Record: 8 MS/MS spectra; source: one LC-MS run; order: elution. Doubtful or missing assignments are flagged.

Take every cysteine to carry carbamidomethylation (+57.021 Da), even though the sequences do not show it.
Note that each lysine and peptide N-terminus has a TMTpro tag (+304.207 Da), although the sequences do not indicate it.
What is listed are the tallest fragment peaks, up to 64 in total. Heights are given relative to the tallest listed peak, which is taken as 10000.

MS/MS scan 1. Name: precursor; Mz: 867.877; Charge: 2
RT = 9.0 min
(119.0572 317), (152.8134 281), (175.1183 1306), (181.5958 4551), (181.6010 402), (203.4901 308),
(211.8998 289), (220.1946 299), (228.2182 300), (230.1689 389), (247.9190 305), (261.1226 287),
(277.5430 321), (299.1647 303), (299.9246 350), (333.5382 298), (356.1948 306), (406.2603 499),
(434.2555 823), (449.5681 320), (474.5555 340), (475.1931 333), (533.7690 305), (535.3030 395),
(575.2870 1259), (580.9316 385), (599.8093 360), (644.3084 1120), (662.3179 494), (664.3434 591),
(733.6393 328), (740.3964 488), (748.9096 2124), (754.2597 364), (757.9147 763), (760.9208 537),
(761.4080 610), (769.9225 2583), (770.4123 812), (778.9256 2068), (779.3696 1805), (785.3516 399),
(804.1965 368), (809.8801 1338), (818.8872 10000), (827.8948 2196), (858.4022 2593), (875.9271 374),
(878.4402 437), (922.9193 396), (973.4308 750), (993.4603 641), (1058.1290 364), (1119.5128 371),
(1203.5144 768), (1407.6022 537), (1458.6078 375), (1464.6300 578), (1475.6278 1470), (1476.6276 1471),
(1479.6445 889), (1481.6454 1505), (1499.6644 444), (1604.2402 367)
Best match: ETEDVDS(ph)GGGTQR, probability 99%
Modified residues: phosphorylation on S7 | Backbone bonds with an ion: 8 of 12 | Residues whose order the peaks leave open: G8-Q12
Peak annotations:
(119.0572 317) (?), (152.8134 281) (?), (175.1183 1306) (y_1), (181.5958 4551) (?), (181.6010 402) (?), (203.4901 308) (?),
(211.8998 289) (?), (220.1946 299) (?), (228.2182 300) (?), (230.1689 389) (?), (247.9190 305) (?), (261.1226 287) (?),
(277.5430 321) (?), (299.1647 303) (?), (299.9246 350) (?), (333.5382 298) (?), (356.1948 306) (?), (406.2603 499) (a_1),
(434.2555 823) (b_1), (449.5681 320) (?), (474.5555 340) (?), (475.1931 333) (?), (533.7690 305) (?), (535.3030 395) (b_2),
(575.2870 1259) (y_6), (580.9316 385) (?), (599.8093 360) (?), (644.3084 1120) (y_7-H3PO4), (662.3179 494) (?), (664.3434 591) (b_3),
(733.6393 328) (?), (740.3964 488) (?), (748.9096 2124) (?), (754.2597 364) (?), (757.9147 763) (?), (760.9208 537) (?),
(761.4080 610) (?), (769.9225 2583) (?), (770.4123 812) (?), (778.9256 2068) (?), (779.3696 1805) (b_4), (785.3516 399) (?),
(804.1965 368) (?), (809.8801 1338) (?), (818.8872 10000) (parent-H3PO4++), (827.8948 2196) (?), (858.4022 2593) (y_9-H3PO4), (875.9271 374) (?),
(878.4402 437) (b_5), (922.9193 396) (?), (973.4308 750) (y_10-H3PO4), (993.4603 641) (b_6), (1058.1290 364) (?), (1119.5128 371) (b_8-H3PO4),
(1203.5144 768) (y_12-H3PO4), (1407.6022 537) (?), (1458.6078 375) (?), (1464.6300 578) (?), (1475.6278 1470) (?), (1476.6276 1471) (?),
(1479.6445 889) (?), (1481.6454 1505) (?), (1499.6644 444) (?), (1604.2402 367) (?)

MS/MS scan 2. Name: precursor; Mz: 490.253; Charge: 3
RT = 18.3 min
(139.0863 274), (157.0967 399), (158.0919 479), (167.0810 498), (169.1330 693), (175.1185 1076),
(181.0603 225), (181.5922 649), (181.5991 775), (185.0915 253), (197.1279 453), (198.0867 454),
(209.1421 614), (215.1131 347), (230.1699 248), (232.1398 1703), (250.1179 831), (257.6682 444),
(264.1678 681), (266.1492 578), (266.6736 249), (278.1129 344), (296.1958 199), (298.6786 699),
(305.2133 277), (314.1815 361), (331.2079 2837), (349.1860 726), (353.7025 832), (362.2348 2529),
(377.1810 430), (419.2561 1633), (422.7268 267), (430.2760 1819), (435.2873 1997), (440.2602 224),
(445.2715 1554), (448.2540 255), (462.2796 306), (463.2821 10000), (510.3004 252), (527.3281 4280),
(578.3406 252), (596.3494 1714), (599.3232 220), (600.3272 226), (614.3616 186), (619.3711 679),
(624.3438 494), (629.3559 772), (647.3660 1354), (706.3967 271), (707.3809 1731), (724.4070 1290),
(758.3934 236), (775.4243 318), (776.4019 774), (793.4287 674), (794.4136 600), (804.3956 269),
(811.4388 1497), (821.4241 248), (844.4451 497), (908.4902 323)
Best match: GTPSQS(ph)PVVGR, probability 99%
Modified residues: phosphorylation on S6 | Backbone bonds with an ion: 9 of 10 | Residues whose order the peaks leave open: P3-S4
Peak annotations:
(139.0863 274) (?), (157.0967 399) (internal VG), (158.0919 479) (y_1-NH3), (167.0810 498) (internal PS-H2O), (169.1330 693) (internal PV-CO), (175.1185 1076) (y_1),
(181.0603 225) (?), (181.5922 649) (?), (181.5991 775) (?), (185.0915 253) (internal PS), (197.1279 453) (internal PV), (198.0867 454) (?),
(209.1421 614) (?), (215.1131 347) (y_2-NH3), (230.1699 248) (?), (232.1398 1703) (y_2), (250.1179 831) (?), (257.6682 444) (?),
(264.1678 681) (y_5++), (266.1492 578) (?), (266.6736 249) (?), (278.1129 344) (?), (296.1958 199) (internal PVV), (298.6786 699) (y_6-H3PO4++),
(305.2133 277) (whole tag), (314.1815 361) (y_3-NH3), (331.2079 2837) (y_3), (349.1860 726) (?), (353.7025 832) (?), (362.2348 2529) (b_1),
(377.1810 430) (?), (419.2561 1633) (?), (422.7268 267) (?), (430.2760 1819) (y_4), (435.2873 1997) (a_2), (440.2602 224) (?),
(445.2715 1554) (b_2-H2O), (448.2540 255) (?), (462.2796 306) (?), (463.2821 10000) (b_2), (510.3004 252) (y_5-NH3), (527.3281 4280) (y_5),
(578.3406 252) (?), (596.3494 1714) (y_6-H3PO4), (599.3232 220) (?), (600.3272 226) (?), (614.3616 186) (?), (619.3711 679) (a_4),
(624.3438 494) (?), (629.3559 772) (b_4-H2O), (647.3660 1354) (b_4), (706.3967 271) (?), (707.3809 1731) (?), (724.4070 1290) (y_7-H3PO4),
(758.3934 236) (b_5-NH3), (775.4243 318) (b_5), (776.4019 774) (?), (793.4287 674) (?), (794.4136 600) (?), (804.3956 269) (?),
(811.4388 1497) (y_8-H3PO4), (821.4241 248) (?), (844.4451 497) (b_6-H3PO4), (908.4902 323) (y_9-H3PO4)

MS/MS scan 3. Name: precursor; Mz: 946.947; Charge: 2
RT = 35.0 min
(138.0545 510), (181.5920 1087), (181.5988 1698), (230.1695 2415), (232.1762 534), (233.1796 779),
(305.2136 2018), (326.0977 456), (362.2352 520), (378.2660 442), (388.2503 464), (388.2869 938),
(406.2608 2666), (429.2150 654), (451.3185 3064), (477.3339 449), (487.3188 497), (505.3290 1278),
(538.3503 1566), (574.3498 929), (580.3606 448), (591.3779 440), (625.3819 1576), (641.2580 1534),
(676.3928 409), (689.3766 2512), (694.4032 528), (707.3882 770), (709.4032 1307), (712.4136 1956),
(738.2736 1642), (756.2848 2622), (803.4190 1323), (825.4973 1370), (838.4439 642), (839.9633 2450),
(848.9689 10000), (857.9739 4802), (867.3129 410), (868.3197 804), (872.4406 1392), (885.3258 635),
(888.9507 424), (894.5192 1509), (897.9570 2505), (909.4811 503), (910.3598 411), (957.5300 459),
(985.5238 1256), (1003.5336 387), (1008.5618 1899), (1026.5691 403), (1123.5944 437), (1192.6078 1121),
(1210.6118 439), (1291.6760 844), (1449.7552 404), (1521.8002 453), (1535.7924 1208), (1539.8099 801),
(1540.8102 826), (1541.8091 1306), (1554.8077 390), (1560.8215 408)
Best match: TVS(ph)DNS(ph)LSSSK, probability 95%
Modified residues: phosphorylation on S3 and phosphorylation on S6 | Backbone bonds with an ion: 7 of 10 | Residues whose order the peaks leave open: S3-S6
Peak annotations:
(138.0545 510) (?), (181.5920 1087) (?), (181.5988 1698) (?), (230.1695 2415) (?), (232.1762 534) (?), (233.1796 779) (?),
(305.2136 2018) (whole tag), (326.0977 456) (?), (362.2352 520) (?), (378.2660 442) (a_1), (388.2503 464) (?), (388.2869 938) (?),
(406.2608 2666) (b_1), (429.2150 654) (?), (451.3185 3064) (y_1), (477.3339 449) (a_2), (487.3188 497) (b_2-H2O), (505.3290 1278) (b_2),
(538.3503 1566) (y_2), (574.3498 929) (b_3-H3PO4), (580.3606 448) (?), (591.3779 440) (?), (625.3819 1576) (y_3), (641.2580 1534) (?),
(676.3928 409) (?), (689.3766 2512) (b_4-H3PO4), (694.4032 528) (y_4-H2O), (707.3882 770) (?), (709.4032 1307) (?), (712.4136 1956) (y_4),
(738.2736 1642) (?), (756.2848 2622) (?), (803.4190 1323) (b_5-H3PO4), (825.4973 1370) (y_5), (838.4439 642) (?), (839.9633 2450) (?),
(848.9689 10000) (?), (857.9739 4802) (?), (867.3129 410) (?), (868.3197 804) (?), (872.4406 1392) (?), (885.3258 635) (?),
(888.9507 424) (?), (894.5192 1509) (y_6-H3PO4), (897.9570 2505) (parent-H3PO4++), (909.4811 503) (?), (910.3598 411) (?), (957.5300 459) (?),
(985.5238 1256) (?), (1003.5336 387) (?), (1008.5618 1899) (y_7-H3PO4), (1026.5691 403) (?), (1123.5944 437) (y_8-H3PO4), (1192.6078 1121) (?),
(1210.6118 439) (?), (1291.6760 844) (?), (1449.7552 404) (?), (1521.8002 453) (?), (1535.7924 1208) (?), (1539.8099 801) (?),
(1540.8102 826) (?), (1541.8091 1306) (?), (1554.8077 390) (?), (1560.8215 408) (?)

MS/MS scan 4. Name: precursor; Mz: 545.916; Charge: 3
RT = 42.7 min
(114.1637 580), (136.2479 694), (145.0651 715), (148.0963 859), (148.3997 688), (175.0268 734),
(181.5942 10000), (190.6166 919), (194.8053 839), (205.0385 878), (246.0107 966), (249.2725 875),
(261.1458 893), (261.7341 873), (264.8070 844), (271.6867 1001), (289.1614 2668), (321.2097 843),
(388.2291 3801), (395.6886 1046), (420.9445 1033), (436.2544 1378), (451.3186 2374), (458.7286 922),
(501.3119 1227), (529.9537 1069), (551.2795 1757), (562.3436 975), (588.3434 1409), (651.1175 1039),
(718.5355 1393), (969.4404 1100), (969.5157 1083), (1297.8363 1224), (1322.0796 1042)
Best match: MDDS(ph)TNSLVGGR, probability 65% or MDDST(ph)NSLVGGR, probability 30%
Localization is not certain.
Peak annotations for the first candidate:
(114.1637 580) (?), (136.2479 694) (?), (145.0651 715) (?), (148.0963 859) (?), (148.3997 688) (?), (175.0268 734) (?),
(181.5942 10000) (?), (190.6166 919) (?), (194.8053 839) (?), (205.0385 878) (?), (246.0107 966) (?), (249.2725 875) (?),
(261.1458 893) (?), (261.7341 873) (?), (264.8070 844) (?), (271.6867 1001) (?), (289.1614 2668) (y_3), (321.2097 843) (?),
(388.2291 3801) (y_4), (395.6886 1046) (?), (420.9445 1033) (?), (436.2544 1378) (b_1), (451.3186 2374) (?), (458.7286 922) (?),
(501.3119 1227) (y_5), (529.9537 1069) (?), (551.2795 1757) (b_2), (562.3436 975) (?), (588.3434 1409) (y_6), (651.1175 1039) (?),
(718.5355 1393) (?), (969.4404 1100) (?), (969.5157 1083) (?), (1297.8363 1224) (?), (1322.0796 1042) (?)

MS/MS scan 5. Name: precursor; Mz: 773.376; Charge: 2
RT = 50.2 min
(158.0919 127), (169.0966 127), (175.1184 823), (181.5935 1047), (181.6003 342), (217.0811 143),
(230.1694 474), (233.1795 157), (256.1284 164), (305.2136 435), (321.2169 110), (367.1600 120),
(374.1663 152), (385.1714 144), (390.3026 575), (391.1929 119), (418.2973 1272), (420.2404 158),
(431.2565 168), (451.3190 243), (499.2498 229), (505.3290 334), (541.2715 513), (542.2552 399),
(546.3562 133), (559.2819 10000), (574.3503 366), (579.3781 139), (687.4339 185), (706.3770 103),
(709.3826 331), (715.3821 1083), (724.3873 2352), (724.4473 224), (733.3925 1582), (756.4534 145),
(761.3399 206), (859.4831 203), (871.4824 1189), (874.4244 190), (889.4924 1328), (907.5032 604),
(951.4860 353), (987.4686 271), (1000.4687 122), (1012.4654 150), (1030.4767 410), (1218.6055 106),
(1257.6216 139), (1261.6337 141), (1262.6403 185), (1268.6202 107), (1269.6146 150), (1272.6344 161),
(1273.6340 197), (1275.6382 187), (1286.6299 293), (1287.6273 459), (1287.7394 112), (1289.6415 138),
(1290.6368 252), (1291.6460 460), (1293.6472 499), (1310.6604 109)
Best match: LSS(ph)LSDPASER, probability 98%
Modified residues: phosphorylation on S3 | Backbone bonds with an ion: 7 of 10 | Residues whose order the peaks leave open: S5-D6, P7-A8, S9-E10
Peak annotations:
(158.0919 127) (y_1-NH3), (169.0966 127) (internal PA), (175.1184 823) (y_1), (181.5935 1047) (?), (181.6003 342) (?), (217.0811 143) (internal SE),
(230.1694 474) (?), (233.1795 157) (?), (256.1284 164) (internal PAS), (305.2136 435) (whole tag), (321.2169 110) (?), (367.1600 120) (?),
(374.1663 152) (y_3-NH3), (385.1714 144) (internal PASE), (390.3026 575) (a_1), (391.1929 119) (y_3), (418.2973 1272) (b_1), (420.2404 158) (?),
(431.2565 168) (?), (451.3190 243) (?), (499.2498 229) (?), (505.3290 334) (b_2), (541.2715 513) (y_5-H2O), (542.2552 399) (y_5-NH3),
(546.3562 133) (?), (559.2819 10000) (y_5), (574.3503 366) (b_3-H3PO4), (579.3781 139) (?), (687.4339 185) (b_4-H3PO4), (706.3770 103) (?),
(709.3826 331) (?), (715.3821 1083) (?), (724.3873 2352) (parent-H3PO4++), (724.4473 224) (?), (733.3925 1582) (?), (756.4534 145) (?),
(761.3399 206) (y_7), (859.4831 203) (?), (871.4824 1189) (?), (874.4244 190) (y_8), (889.4924 1328) (b_6-H3PO4), (907.5032 604) (?),
(951.4860 353) (?), (987.4686 271) (b_6), (1000.4687 122) (?), (1012.4654 150) (?), (1030.4767 410) (y_10-H3PO4), (1218.6055 106) (?),
(1257.6216 139) (?), (1261.6337 141) (?), (1262.6403 185) (?), (1268.6202 107) (?), (1269.6146 150) (?), (1272.6344 161) (?),
(1273.6340 197) (?), (1275.6382 187) (?), (1286.6299 293) (?), (1287.6273 459) (?), (1287.7394 112) (?), (1289.6415 138) (?),
(1290.6368 252) (?), (1291.6460 460) (?), (1293.6472 499) (?), (1310.6604 109) (?)

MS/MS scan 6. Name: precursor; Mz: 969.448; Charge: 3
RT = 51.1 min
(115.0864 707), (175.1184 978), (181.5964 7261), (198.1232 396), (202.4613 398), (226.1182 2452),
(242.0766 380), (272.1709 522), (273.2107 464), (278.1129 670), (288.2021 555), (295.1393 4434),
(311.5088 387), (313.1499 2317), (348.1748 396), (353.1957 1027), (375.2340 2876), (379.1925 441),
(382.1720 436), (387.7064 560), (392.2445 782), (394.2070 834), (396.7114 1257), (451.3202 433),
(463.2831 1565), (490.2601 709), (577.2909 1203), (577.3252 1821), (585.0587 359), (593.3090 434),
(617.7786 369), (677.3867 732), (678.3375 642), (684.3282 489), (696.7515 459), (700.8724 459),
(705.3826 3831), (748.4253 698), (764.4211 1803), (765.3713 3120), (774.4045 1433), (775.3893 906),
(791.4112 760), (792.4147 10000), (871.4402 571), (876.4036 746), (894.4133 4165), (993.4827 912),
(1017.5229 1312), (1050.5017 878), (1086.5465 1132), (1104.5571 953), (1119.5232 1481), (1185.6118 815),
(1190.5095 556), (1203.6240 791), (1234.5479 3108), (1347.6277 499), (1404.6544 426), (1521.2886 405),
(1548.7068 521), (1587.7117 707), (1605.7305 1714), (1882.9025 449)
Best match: SANQSPQSVGGSGIDS(ph)GVESTSDSLR, probability 99%
Modified residues: phosphorylation on S16 | Backbone bonds with an ion: 18 of 25 | Residues whose order the peaks leave open: P6-Q7, G10-S16
Peak annotations:
(115.0864 707) (?), (175.1184 978) (y_1), (181.5964 7261) (?), (198.1232 396) (internal PQ-CO), (202.4613 398) (?), (226.1182 2452) (internal PQ),
(242.0766 380) (?), (272.1709 522) (?), (273.2107 464) (?), (278.1129 670) (?), (288.2021 555) (y_2), (295.1393 4434) (internal QSP-H2O),
(311.5088 387) (?), (313.1499 2317) (internal QSP), (348.1748 396) (?), (353.1957 1027) (?), (375.2340 2876) (y_3), (379.1925 441) (?),
(382.1720 436) (?), (387.7064 560) (?), (392.2445 782) (b_1), (394.2070 834) (?), (396.7114 1257) (?), (451.3202 433) (?),
(463.2831 1565) (b_2), (490.2601 709) (y_4), (577.2909 1203) (y_5), (577.3252 1821) (b_3), (585.0587 359) (?), (593.3090 434) (?),
(617.7786 369) (y_12-H3PO4++), (677.3867 732) (a_4), (678.3375 642) (y_6), (684.3282 489) (?), (696.7515 459) (?), (700.8724 459) (?),
(705.3826 3831) (b_4), (748.4253 698) (?), (764.4211 1803) (a_5), (765.3713 3120) (y_7), (774.4045 1433) (b_5-H2O), (775.3893 906) (b_5-NH3),
(791.4112 760) (?), (792.4147 10000) (b_5), (871.4402 571) (?), (876.4036 746) (y_8-H2O), (894.4133 4165) (y_8), (993.4827 912) (y_9),
(1017.5229 1312) (b_7), (1050.5017 878) (y_10), (1086.5465 1132) (b_8-H2O), (1104.5571 953) (b_8), (1119.5232 1481) (y_11-H3PO4), (1185.6118 815) (b_9-H2O),
(1190.5095 556) (?), (1203.6240 791) (b_9), (1234.5479 3108) (y_12-H3PO4), (1347.6277 499) (y_13-H3PO4), (1404.6544 426) (y_14-H3PO4), (1521.2886 405) (?),
(1548.7068 521) (y_16-H3PO4), (1587.7117 707) (?), (1605.7305 1714) (y_17-H3PO4), (1882.9025 449) (?)

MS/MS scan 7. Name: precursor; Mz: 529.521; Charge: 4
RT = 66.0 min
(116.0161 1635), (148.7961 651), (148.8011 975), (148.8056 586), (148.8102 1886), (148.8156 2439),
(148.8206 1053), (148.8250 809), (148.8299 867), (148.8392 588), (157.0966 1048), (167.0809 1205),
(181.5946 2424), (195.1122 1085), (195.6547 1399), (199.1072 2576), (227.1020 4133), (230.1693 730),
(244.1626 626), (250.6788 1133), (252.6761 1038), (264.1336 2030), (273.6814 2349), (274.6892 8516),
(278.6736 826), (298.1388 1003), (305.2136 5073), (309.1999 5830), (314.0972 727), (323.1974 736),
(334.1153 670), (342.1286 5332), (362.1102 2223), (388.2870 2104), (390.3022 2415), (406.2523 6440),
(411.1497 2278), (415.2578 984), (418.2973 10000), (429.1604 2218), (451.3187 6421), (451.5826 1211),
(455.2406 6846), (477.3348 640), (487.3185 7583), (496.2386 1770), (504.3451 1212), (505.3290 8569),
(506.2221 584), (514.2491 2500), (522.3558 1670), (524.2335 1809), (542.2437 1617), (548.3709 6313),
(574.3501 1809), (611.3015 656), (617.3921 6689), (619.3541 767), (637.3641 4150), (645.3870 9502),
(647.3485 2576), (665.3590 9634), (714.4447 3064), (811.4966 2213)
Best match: LSCPEDSLPPS(ph)PK, probability 99%
Modified residues: phosphorylation on S11 | Backbone bonds with an ion: 6 of 12 | Residues whose order the peaks leave open: P4-L8, P9-S11
Peak annotations:
(116.0161 1635) (?), (148.7961 651) (?), (148.8011 975) (?), (148.8056 586) (?), (148.8102 1886) (?), (148.8156 2439) (?),
(148.8206 1053) (?), (148.8250 809) (?), (148.8299 867) (?), (148.8392 588) (?), (157.0966 1048) (?), (167.0809 1205) (?),
(181.5946 2424) (?), (195.1122 1085) (internal PP), (195.6547 1399) (?), (199.1072 2576) (internal PE-CO), (227.1020 4133) (internal PE), (230.1693 730) (?),
(244.1626 626) (?), (250.6788 1133) (?), (252.6761 1038) (?), (264.1336 2030) (?), (273.6814 2349) (?), (274.6892 8516) (y_2++),
(278.6736 826) (?), (298.1388 1003) (?), (305.2136 5073) (whole tag), (309.1999 5830) (y_3-H3PO4++), (314.0972 727) (?), (323.1974 736) (?),
(334.1153 670) (?), (342.1286 5332) (internal PED), (362.1102 2223) (internal PPS(ph)), (388.2870 2104) (?), (390.3022 2415) (a_1), (406.2523 6440) (y_5-H3PO4++),
(411.1497 2278) (?), (415.2578 984) (?), (418.2973 10000) (b_1), (429.1604 2218) (internal PEDS), (451.3187 6421) (y_1), (451.5826 1211) (?),
(455.2406 6846) (y_5++), (477.3348 640) (a_2), (487.3185 7583) (b_2-H2O), (496.2386 1770) (?), (504.3451 1212) (?), (505.3290 8569) (b_2),
(506.2221 584) (?), (514.2491 2500) (?), (522.3558 1670) (?), (524.2335 1809) (?), (542.2437 1617) (internal PEDSL), (548.3709 6313) (y_2),
(574.3501 1809) (?), (611.3015 656) (?), (617.3921 6689) (y_3-H3PO4), (619.3541 767) (?), (637.3641 4150) (a_3), (645.3870 9502) (?),
(647.3485 2576) (b_3-H2O), (665.3590 9634) (b_3), (714.4447 3064) (y_4-H3PO4), (811.4966 2213) (y_5-H3PO4)

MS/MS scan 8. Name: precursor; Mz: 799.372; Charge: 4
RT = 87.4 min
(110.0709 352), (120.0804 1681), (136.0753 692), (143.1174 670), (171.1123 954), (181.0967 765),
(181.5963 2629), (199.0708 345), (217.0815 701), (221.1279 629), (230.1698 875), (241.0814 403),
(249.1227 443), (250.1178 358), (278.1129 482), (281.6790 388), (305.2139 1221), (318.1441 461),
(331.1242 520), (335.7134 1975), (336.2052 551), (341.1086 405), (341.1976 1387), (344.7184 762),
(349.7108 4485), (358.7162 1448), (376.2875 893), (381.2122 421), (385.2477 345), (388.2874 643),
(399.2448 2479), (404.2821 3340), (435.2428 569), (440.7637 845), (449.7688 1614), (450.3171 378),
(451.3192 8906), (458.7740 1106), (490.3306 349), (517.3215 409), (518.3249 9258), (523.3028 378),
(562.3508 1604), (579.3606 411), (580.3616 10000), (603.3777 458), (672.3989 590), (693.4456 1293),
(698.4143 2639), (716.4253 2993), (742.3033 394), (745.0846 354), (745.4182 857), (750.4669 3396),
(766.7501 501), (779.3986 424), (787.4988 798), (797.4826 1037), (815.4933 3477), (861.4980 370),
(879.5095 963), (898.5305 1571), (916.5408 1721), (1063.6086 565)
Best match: VNPTVTFS(ph)ENYTCSDSEEGLEK, probability 30% or VNPTVTFSENYTCS(ph)DSEEGLEK, probability 25% or VNPTVTFSENYTCSDS(ph)EEGLEK, probability 25% or VNPTVTFSENYT(ph)CSDSEEGLEK, probability 15%
Localization is not certain.
Peak annotations for the first candidate:
(110.0709 352) (?), (120.0804 1681) (Imm-F), (136.0753 692) (Imm-Y), (143.1174 670) (internal GL-CO), (171.1123 954) (internal GL), (181.0967 765) (?),
(181.5963 2629) (?), (199.0708 345) (internal SE-H2O), (217.0815 701) (internal SE), (221.1279 629) (internal TF-CO), (230.1698 875) (?), (241.0814 403) (?),
(249.1227 443) (internal TF), (250.1178 358) (internal NY-CO), (278.1129 482) (internal NY), (281.6790 388) (y_2-H2O++), (305.2139 1221) (whole tag), (318.1441 461) (?),
(331.1242 520) (?), (335.7134 1975) (?), (336.2052 551) (?), (341.1086 405) (?), (341.1976 1387) (?), (344.7184 762) (?),
(349.7108 4485) (?), (358.7162 1448) (?), (376.2875 893) (a_1), (381.2122 421) (?), (385.2477 345) (?), (388.2874 643) (?),
(399.2448 2479) (?), (404.2821 3340) (b_1), (435.2428 569) (?), (440.7637 845) (?), (449.7688 1614) (?), (450.3171 378) (?),
(451.3192 8906) (y_1), (458.7740 1106) (?), (490.3306 349) (a_2), (517.3215 409) (?), (518.3249 9258) (b_2), (523.3028 378) (?),
(562.3508 1604) (y_2-H2O), (579.3606 411) (?), (580.3616 10000) (y_2), (603.3777 458) (?), (672.3989 590) (?), (693.4456 1293) (y_3),
(698.4143 2639) (b_4-H2O), (716.4253 2993) (b_4), (742.3033 394) (?), (745.0846 354) (?), (745.4182 857) (?), (750.4669 3396) (y_4),
(766.7501 501) (?), (779.3986 424) (?), (787.4988 798) (a_5), (797.4826 1037) (b_5-H2O), (815.4933 3477) (b_5), (861.4980 370) (y_5-H2O),
(879.5095 963) (y_5), (898.5305 1571) (b_6-H2O), (916.5408 1721) (b_6), (1063.6086 565) (b_7)

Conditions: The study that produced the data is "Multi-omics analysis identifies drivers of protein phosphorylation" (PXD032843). Organism of origin: Mus musculus. The sample: strain: Collaborative Cross strains (mixed in multiplex); material: heart; treatment: fasted 6 hours; extract: Fe-NTA phosphopeptide enrichment; multiplexed samples: male and female mice of 58 Collaborative Cross strains plus pooled reference. The digest was prepared with trypsin. Acquired with HCD fragmentation.